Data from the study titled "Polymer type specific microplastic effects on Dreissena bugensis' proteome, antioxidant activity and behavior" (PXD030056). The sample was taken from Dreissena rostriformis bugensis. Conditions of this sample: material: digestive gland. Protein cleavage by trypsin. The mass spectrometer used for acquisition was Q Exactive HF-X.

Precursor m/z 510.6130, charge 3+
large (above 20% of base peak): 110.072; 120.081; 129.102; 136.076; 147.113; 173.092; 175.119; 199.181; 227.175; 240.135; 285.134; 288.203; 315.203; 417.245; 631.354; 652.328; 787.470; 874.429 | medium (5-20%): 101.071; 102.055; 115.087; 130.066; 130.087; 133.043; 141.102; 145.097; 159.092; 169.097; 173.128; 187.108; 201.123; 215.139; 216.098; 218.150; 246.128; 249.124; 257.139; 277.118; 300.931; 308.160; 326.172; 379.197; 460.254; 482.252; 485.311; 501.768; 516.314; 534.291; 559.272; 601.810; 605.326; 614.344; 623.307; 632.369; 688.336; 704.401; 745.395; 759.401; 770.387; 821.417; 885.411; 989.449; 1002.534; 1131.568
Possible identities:
#1 IITAEKEMEGLPAK (0.99)
PTMs: none; Precursor mass error: +0.1 ppm; Cleavages seen: 11 of 13; Protein match: Dpy-30-like protein (DPMN_101677, A0A9D4LLK8)
Fragment matches: 147.113 y1 | 218.150 y2 | 315.203 y3 | 485.311 y5 | 614.344 y6 | 745.395 y7 | 874.429 y8 | 1002.534 y9 | 501.768 y9^2+ | 1131.568 y10 | 601.810 y11^2+ | 652.328 y12^2+ | 227.175 b2 | 129.102 y1-H2O | 130.087 y1-NH3 | 201.123 y2-NH3 | 199.181 a2 | 102.055 immonium E